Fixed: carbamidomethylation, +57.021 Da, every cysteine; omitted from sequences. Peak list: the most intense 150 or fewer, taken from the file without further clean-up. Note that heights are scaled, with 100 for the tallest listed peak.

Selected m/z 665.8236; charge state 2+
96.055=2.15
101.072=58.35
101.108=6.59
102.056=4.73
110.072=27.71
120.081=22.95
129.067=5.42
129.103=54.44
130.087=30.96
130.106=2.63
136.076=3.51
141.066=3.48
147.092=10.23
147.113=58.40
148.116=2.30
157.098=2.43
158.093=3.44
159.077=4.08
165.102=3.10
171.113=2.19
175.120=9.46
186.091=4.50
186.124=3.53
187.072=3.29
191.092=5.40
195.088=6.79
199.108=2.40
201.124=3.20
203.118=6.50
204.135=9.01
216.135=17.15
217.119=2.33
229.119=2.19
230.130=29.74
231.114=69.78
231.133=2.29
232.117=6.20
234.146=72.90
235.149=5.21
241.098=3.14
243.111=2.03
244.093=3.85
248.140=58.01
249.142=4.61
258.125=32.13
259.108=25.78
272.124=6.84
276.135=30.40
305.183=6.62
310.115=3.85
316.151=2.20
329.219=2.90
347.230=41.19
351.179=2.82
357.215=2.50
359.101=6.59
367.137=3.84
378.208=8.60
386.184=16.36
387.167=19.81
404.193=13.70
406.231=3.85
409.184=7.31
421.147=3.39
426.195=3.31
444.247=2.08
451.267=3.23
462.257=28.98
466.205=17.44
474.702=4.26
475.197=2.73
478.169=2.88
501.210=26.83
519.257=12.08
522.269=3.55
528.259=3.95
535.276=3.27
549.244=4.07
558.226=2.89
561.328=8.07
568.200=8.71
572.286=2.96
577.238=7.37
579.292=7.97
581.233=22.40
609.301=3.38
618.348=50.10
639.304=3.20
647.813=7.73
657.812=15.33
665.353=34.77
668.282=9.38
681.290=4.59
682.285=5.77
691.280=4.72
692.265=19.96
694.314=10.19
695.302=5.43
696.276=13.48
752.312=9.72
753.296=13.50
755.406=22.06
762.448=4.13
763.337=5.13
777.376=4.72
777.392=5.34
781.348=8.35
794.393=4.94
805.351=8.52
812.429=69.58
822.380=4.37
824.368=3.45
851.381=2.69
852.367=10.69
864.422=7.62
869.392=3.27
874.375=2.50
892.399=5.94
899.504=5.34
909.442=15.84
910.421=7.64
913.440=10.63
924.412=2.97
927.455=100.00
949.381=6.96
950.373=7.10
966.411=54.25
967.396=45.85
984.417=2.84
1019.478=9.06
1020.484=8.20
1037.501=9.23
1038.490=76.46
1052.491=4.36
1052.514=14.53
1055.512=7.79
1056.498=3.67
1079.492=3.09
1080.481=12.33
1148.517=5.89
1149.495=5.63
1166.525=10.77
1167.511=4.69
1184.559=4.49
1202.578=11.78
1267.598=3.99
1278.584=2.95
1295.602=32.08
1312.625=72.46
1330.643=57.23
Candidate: QFQN[Deamidated]GHGVDLSK
Confidence: firm
Mass error: +1.0 ppm
Explained intensity: 66%
Cleavages seen: 11 of 11
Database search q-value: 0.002
Protein: Chaperone protein DnaK (dnaK1, A0ABY3Z805)
Residues: 213-224
Taxon: Streptomyces rimosus
Residues whose order the peaks leave open: none
Identified fragments: 101.072 a1, 101.108 immonium K, 110.072 immonium H, 120.081 immonium F, 129.103 y1-H2O, 130.087 y1-NH3, 130.106 y1-H2O isotope, 147.113 y1, 148.116 y1 isotope, 157.098 int. GV, 195.088 int. GH, 201.124 int. LS, 216.135 y2-H2O, 217.119 y2-NH3, 229.119 int. DL, 234.146 y2, 235.149 y2 isotope, 244.093 int. QN[Deamidated], 248.140 a2, 249.142 a2 isotope, 258.125 b2-H2O, 259.108 b2-NH3, 272.124 int. GVD, 276.135 b2, 310.115 int. N[Deamidated]GH, 316.151 int. DLS, 329.219 y3-H2O, 347.230 y3, 351.179 int. GHGV, 367.137 int. N[Deamidated]GHG, 378.208 y7++, 386.184 b3-H2O, 387.167 b3-NH3, 404.193 b3, 409.184 int. HGVD, 426.195 b8-H2O++, 444.247 y4-H2O, 462.257 y4, 501.210 b4-H2O, 519.257 y10-H2O++, 528.259 y10++, 561.328 y5, 618.348 y6, 696.276 b6-NH3, 752.312 b7-H2O, 753.296 b7-NH3, 755.406 y7, 812.429 y8, 851.381 b8-H2O, 852.367 b8-NH3, 869.392 b8, 909.442 y9-H2O, 910.421 y9-NH3, 927.455 y9, 966.411 b9-H2O, 967.396 b9-NH3, 984.417 b9, 1037.501 y10-H2O, 1038.490 y10-NH3, 1055.512 y10, 1079.492 b10-H2O, 1080.481 b10-NH3, 1166.525 b11-H2O, 1167.511 b11-NH3, 1202.578 y11, 1330.643 precursor

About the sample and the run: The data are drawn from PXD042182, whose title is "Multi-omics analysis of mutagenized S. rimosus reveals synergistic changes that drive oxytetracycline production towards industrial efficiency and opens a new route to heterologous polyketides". The sample originates from Streptomyces rimosus subsp. rimosus. The peptides result from digestion with trypsin. Spectra from Q Exactive HF. Fragment peaks have been charge-reduced to 1+ wherever their charge could be determined.